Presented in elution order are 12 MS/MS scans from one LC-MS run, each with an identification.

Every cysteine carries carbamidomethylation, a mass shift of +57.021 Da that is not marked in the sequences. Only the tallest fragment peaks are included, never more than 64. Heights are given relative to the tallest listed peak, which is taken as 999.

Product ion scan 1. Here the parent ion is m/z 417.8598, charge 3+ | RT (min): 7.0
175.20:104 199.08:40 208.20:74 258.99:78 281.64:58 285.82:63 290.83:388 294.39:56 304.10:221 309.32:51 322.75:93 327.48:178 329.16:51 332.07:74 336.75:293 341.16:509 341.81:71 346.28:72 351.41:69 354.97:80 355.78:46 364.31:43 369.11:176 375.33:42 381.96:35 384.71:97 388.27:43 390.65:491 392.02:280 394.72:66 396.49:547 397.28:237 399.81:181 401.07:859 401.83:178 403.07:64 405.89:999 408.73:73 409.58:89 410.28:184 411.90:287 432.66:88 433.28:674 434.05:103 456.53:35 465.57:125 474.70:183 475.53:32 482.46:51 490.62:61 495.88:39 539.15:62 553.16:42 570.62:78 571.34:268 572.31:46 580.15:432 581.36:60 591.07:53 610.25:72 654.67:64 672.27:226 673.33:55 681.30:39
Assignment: LRGEDTM(+15.99)EER
Probability correct: 0.99
Modified residues: oxidation on M7 | Formula: C48H82N16O21S | Calculated monoisotopic mass: 1250.5561 Da | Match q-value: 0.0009 | Source protein: Small ribosomal subunit protein uS7 (rpsG, A0A2T5IPA7) | Measured neutral mass: 1250.558 Da
Marked peaks:
- y1, 175.20
- y4++, 290.83
- y2, 304.10
- b6++, 336.75
- y5++, 341.16
- b7++, 410.28
- y3, 433.28
- b8++, 474.70
- b5, 571.34
- b5 isotope, 572.31
- y4, 580.15
- b6, 672.27
- b6 isotope, 673.33
- y5, 681.30

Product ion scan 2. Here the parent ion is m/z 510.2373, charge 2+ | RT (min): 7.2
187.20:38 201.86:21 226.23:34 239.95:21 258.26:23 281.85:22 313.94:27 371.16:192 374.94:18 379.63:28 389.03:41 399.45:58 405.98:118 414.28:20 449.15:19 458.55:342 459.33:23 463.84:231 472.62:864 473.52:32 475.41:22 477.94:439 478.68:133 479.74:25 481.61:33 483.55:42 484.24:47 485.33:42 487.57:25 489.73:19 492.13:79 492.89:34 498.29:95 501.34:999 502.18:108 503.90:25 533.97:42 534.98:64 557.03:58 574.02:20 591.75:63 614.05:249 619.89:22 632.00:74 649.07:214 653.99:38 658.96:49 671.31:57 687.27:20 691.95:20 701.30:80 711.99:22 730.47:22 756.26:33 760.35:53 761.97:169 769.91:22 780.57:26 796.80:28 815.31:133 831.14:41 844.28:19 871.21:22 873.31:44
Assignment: KEIGGESNEG
Probability correct: 0.99
Modified residues: none | Formula: C40H66N12O19 | Calculated monoisotopic mass: 1018.4567 Da | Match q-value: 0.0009 | Source protein: Large ribosomal subunit protein uL16 (rplP, A0A2T5IP78) | Measured neutral mass: 1018.460 Da
Marked peaks:
- b2-H2O, 239.95
- b3, 371.16
- y4-NH3, 389.03
- y4, 405.98
- b9++, 472.62
- precursor-H2O++, 501.34
- y5, 534.98
- y6-H2O, 574.02
- b6, 614.05
- y7, 649.07
- b7, 701.30
- y8, 761.97
- b8, 815.31

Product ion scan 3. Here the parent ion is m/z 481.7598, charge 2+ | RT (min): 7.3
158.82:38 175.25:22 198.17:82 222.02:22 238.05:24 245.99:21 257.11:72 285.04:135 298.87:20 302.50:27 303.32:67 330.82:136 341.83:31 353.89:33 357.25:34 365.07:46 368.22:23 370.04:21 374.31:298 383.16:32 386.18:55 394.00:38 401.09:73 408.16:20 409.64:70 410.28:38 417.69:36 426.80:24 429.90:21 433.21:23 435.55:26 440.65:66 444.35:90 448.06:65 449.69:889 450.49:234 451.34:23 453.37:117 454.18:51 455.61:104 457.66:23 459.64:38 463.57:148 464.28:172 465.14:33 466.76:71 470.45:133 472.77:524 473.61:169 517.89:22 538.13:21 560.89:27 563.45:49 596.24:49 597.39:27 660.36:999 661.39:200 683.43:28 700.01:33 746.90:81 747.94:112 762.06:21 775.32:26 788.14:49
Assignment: GSASPIM(+15.99)KR
Probability correct: 0.99
Modified residues: oxidation on M7 | Formula: C39H71N13O13S | Calculated monoisotopic mass: 961.5015 Da | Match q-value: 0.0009 | Source protein: Large ribosomal subunit protein uL22 (rplV, A0A2T5IP96) | Measured neutral mass: 961.505 Da
Marked peaks:
- y1, 175.25
- b3-H2O, 198.17
- y5++, 330.82
- y6++, 374.31
- y8-H2O++, 444.35
- y8++, 453.37
- precursor-H2O++, 472.77
- y4, 563.45
- y5 or b7, 660.36

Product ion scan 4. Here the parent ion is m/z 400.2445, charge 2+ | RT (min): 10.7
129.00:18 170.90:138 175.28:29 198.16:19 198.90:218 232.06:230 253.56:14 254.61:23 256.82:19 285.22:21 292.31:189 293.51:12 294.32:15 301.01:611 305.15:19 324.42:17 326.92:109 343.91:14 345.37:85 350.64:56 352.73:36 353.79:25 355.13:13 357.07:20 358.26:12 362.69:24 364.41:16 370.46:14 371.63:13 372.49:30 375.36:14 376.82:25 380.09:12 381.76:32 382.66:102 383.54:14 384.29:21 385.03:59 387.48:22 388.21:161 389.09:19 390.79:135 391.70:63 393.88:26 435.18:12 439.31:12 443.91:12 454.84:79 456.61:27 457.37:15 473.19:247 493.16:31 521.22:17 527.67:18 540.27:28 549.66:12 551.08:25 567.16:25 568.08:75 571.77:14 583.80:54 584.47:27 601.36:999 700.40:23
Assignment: VVQQIGR
Probability correct: 0.99
Modified residues: none | Formula: C34H62N12O10 | Calculated monoisotopic mass: 798.4712 Da | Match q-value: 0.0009 | Source protein: RNA-binding protein (C8U37_101100, A0A2T5IR11) | Measured neutral mass: 798.474 Da
Marked peaks:
- a2, 170.90
- b2, 198.90
- y2, 232.06
- y5++, 301.01
- b3, 326.92
- y3, 345.37
- y6++, 350.64
- y4, 473.19
- a5, 540.27
- b5-NH3, 551.08
- y5, 601.36
- y6, 700.40

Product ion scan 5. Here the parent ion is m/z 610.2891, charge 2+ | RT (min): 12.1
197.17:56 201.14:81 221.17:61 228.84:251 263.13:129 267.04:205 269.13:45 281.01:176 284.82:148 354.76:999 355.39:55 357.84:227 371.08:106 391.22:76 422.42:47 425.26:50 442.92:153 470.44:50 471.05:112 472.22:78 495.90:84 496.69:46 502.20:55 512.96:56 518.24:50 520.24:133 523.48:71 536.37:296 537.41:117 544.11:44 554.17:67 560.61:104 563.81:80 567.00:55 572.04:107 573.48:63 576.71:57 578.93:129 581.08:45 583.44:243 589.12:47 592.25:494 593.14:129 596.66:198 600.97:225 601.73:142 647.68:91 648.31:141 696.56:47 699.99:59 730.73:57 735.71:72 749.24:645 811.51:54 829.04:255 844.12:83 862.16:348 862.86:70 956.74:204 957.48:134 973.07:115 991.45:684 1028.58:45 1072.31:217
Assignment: VEEITQEKDE
Probability correct: 0.99
Modified residues: none | Formula: C50H82N12O23 | Calculated monoisotopic mass: 1218.5616 Da | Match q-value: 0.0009 | Source protein: Cys-tRNA(Pro)/Cys-tRNA(Cys) deacylase (C8U37_112108, A0A2T5IJ49) | Measured neutral mass: 1218.564 Da
Marked peaks:
- a2, 201.14
- b2, 228.84
- y2, 263.13
- b3, 357.84
- y3, 391.22
- b4, 471.05
- y4-H2O, 502.20
- y4, 520.24
- b5-H2O, 554.17
- y9++, 560.61
- b5, 572.04
- y5, 648.31
- y6, 749.24
- y7, 862.16
- b8, 957.48
- y8, 991.45
- b9, 1072.31

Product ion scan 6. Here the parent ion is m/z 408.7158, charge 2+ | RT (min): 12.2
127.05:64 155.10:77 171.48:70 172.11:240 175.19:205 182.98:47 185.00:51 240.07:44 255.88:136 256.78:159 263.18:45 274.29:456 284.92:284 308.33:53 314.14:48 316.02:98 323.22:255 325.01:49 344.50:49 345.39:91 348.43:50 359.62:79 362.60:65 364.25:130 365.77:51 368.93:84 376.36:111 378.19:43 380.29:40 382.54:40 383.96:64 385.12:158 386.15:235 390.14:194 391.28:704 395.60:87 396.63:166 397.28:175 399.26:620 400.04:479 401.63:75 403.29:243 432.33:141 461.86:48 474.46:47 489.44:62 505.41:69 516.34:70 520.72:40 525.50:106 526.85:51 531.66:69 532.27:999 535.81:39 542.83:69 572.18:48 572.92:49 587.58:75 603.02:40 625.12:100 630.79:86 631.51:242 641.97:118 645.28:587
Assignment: GNIEEVR
Probability correct: 0.99
Modified residues: none | Formula: C33H57N11O13 | Calculated monoisotopic mass: 815.4137 Da | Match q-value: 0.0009 | Source protein: Glutamine--fructose-6-phosphate aminotransferase [isomerizing] (glmS, A0A2T5INW7) | Measured neutral mass: 815.417 Da
Marked peaks:
- b2-NH3, 155.10
- b2, 172.11
- y1, 175.19
- y2, 274.29
- b3, 284.92
- y5++, 323.22
- y3-NH3 or a4, 386.15
- b4-NH3, 397.28
- precursor-H2O++, 399.26
- y3, 403.29
- y4, 532.27
- y5, 645.28

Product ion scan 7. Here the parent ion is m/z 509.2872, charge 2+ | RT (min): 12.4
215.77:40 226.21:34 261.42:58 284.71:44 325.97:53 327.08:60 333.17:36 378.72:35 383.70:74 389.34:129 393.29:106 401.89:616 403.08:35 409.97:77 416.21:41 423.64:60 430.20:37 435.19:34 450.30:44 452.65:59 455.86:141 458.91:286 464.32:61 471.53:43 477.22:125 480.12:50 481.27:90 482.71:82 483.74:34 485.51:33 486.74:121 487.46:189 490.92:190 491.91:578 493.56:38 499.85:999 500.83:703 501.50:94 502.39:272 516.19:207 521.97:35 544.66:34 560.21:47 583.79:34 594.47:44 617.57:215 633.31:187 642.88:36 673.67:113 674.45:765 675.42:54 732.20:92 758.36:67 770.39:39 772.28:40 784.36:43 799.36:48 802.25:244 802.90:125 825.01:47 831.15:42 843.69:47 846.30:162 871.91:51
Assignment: TNKGDITIR
Probability correct: 0.90
Modified residues: none | Formula: C42H76N14O15 | Calculated monoisotopic mass: 1016.5615 Da | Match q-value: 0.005 | Source protein: Peptidyl-prolyl cis-trans isomerase (C8U37_112116, A0A2T5IJ42) | Measured neutral mass: 1016.560 Da
Marked peaks:
- b3-NH3, 327.08
- y3, 389.34
- y7++, 401.89
- y8++, 458.91
- precursor-H2O++, 499.85
- y4, 502.39
- b5, 516.19
- y5, 617.57
- y6, 674.45
- y6 isotope, 675.42
- b8, 843.69

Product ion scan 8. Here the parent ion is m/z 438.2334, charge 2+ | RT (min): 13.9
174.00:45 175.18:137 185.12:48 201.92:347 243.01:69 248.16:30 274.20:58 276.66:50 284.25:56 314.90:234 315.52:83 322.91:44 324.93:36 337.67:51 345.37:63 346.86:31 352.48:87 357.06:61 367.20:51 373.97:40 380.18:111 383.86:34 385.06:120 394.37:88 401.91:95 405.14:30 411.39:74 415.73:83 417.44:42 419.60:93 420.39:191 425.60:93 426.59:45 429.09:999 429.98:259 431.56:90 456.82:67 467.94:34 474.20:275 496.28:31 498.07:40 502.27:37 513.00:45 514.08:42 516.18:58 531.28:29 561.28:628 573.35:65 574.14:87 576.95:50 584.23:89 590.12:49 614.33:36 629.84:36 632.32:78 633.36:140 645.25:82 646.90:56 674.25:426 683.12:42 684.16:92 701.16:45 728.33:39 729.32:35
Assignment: SNLSEAVR
Probability correct: 0.99
Modified residues: none | Formula: C35H62N12O14 | Calculated monoisotopic mass: 874.4508 Da | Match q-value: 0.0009 | Source protein: Chromosome partition protein Smc (smc, A0A2T5IAD7) | Measured neutral mass: 874.452 Da
Marked peaks:
- a2, 174.00
- y1, 175.18
- b2, 201.92
- y2, 274.20
- b3, 314.90
- b4-NH3, 385.06
- b4, 401.91
- precursor-H2O++, 429.09
- y4, 474.20
- b5, 531.28
- y5, 561.28
- b6-H2O, 584.23
- y6, 674.25
- b7-NH3, 684.16
- b7, 701.16

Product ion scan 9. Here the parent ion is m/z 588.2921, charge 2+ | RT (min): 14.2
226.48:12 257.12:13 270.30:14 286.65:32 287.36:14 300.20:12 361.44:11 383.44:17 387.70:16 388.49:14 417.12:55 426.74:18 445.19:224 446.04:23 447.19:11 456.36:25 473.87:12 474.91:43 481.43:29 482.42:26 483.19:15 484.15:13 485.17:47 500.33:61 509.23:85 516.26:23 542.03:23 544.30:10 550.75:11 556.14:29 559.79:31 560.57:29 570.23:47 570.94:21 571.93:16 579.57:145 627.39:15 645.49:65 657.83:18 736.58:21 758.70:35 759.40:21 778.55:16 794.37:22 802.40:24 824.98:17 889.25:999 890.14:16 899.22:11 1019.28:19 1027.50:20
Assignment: TGQPM(+15.99)EVIER
Probability correct: 0.99
Modified residues: oxidation on M5 | Formula: C48H82N14O18S | Calculated monoisotopic mass: 1174.5652 Da | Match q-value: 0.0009 | Source protein: ATP-dependent Clp protease proteolytic subunit (clpP, A0A2T5IN87) | Measured neutral mass: 1174.570 Da
Marked peaks:
- y3, 417.12
- y7++, 445.19
- y8++, 509.23
- y4, 516.26
- b7, 759.40
- y7, 889.25
- y7 isotope, 890.14

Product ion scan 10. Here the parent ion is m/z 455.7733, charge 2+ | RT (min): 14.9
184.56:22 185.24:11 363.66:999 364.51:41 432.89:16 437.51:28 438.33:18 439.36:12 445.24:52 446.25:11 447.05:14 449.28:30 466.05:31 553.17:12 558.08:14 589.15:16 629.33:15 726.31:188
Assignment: LAPAISPNK
Probability correct: 0.99
Modified residues: none | Formula: C41H71N11O12 | Calculated monoisotopic mass: 909.5284 Da | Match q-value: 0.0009 | Source protein: Phosphatidate cytidylyltransferase (C8U37_10910, A0A2T5IK93) | Measured neutral mass: 909.532 Da
Marked peaks:
- y7++, 363.66
- y4, 445.24
- y4 isotope, 446.25
- b5-NH3, 449.28
- b5, 466.05
- y7, 726.31

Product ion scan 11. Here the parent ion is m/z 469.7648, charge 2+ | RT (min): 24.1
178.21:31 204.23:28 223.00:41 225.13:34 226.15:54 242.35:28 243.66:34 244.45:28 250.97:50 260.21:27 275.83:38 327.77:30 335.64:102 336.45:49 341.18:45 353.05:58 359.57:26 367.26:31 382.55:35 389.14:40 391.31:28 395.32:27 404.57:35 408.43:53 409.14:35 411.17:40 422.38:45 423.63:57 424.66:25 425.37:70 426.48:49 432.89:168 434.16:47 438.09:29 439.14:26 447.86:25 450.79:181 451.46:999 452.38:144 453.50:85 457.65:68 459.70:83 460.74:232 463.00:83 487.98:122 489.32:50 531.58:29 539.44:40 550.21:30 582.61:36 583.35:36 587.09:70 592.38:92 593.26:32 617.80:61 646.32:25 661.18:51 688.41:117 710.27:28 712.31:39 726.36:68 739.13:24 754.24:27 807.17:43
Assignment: YSTVVEKI
Probability correct: 0.99
Modified residues: none | Formula: C43H71N9O14 | Calculated monoisotopic mass: 937.5120 Da | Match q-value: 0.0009 | Source protein: RNA-binding protein (C8U37_101100, A0A2T5IR11) | Measured neutral mass: 937.515 Da
Marked peaks:
- a2, 223.00
- b2, 250.97
- y6-H2O++, 335.64
- y3, 389.14
- b4-H2O, 432.89
- b4, 450.79
- precursor-H2O++, 460.74
- y4, 487.98
- b5, 550.21
- b6-H2O, 661.18
- y6, 688.41
- b7, 807.17

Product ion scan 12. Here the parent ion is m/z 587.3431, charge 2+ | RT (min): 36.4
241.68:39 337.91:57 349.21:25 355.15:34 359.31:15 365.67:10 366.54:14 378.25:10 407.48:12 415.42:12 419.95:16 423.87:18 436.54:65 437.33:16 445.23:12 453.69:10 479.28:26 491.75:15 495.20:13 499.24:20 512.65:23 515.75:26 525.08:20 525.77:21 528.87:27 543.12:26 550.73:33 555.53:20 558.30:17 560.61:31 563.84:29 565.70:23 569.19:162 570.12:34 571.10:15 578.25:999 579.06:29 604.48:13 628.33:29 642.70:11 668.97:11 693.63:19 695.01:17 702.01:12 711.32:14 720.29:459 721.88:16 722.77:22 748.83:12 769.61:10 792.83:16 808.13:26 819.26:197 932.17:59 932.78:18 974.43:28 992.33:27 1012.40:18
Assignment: QLLVEELTTK
Probability correct: 0.90
Modified residues: none | Formula: C52H92N12O18 | Calculated monoisotopic mass: 1172.6653 Da | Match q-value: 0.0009 | Source protein: Large ribosomal subunit protein uL10 (rplJ, A0A2T5IJD6) | Measured neutral mass: 1172.672 Da
Marked peaks:
- b3-NH3, 337.91
- y3, 349.21
- b3, 355.15
- precursor-H2O++, 578.25
- y6, 720.29
- y7, 819.26

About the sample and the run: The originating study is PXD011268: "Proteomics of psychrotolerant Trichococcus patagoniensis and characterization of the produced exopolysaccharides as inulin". Organism(s): Trichococcus patagoniensis. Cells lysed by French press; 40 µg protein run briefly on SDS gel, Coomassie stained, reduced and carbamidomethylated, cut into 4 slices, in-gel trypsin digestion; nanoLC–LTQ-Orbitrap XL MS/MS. Sample conditions: strain: DSM 18806T; material: cells; treatment: growth at 30 °C; extract: French press lysate, in-gel tryptic digest; fraction: gel slice d. The protease here was trypsin. Fragmentation type: CID. The fragment scans are low resolution (about ±0.5 m/z).